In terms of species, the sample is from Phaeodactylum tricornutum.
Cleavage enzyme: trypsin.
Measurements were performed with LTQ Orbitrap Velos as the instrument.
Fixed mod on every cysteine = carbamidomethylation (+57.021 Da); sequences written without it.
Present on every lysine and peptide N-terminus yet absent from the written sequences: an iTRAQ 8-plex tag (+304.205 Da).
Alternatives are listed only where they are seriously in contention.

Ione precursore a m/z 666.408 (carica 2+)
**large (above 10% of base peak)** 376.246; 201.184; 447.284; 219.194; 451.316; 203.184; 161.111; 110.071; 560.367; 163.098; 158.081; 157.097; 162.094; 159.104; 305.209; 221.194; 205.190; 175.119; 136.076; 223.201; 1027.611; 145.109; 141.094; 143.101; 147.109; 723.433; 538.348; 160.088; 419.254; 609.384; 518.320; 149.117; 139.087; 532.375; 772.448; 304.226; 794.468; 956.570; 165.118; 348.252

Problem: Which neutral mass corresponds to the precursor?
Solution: It comes to 1330.801 Da, via (m/z − 1.00728) × 2.

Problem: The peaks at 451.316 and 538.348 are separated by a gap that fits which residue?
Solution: A difference of 87.032 is observed; it matches serine (S), residue mass 87.032.

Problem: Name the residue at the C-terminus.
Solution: Lysine, K.

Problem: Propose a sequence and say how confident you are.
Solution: AALYASK (99%)

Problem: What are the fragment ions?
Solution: 451.316 (y1 +K); 538.348 (y2 +S); 609.384 (y3 +A); 772.448 (y4 +Y); 956.570 (y6 +AL); 376.246 (b1 +A); 447.284 (b2 +A); 560.367 (b3 +L); 723.433 (b4 +Y); 794.468 (b5 +A); 348.252 (a1); 532.375 (a3); 136.076 (imm(Y)); 305.209 (tag ion)

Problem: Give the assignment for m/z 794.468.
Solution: For m/z 794.468, the assignment is b5: the first 5 residues (AALYA), charge 1+.

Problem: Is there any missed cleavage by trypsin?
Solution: None present.